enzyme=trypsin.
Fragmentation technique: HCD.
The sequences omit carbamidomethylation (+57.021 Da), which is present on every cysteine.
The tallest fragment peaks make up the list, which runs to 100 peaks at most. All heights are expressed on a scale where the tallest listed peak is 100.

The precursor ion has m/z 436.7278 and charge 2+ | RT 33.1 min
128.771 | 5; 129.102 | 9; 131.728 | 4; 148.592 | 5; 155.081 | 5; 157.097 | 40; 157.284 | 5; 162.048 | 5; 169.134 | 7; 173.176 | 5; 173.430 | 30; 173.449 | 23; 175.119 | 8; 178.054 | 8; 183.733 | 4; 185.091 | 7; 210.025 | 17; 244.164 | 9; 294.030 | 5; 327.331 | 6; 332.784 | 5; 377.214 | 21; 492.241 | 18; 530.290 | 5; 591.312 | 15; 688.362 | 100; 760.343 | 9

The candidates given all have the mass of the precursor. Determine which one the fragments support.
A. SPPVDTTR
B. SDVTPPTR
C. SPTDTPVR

The answer is A, SPPVDTTR.

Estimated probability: 0.99
Interpreted peaks: 175.119 = y1; 377.214 = y3; 492.241 = y4; 591.312 = y5; 688.362 = y6; 185.091 = b2; 157.097 = a2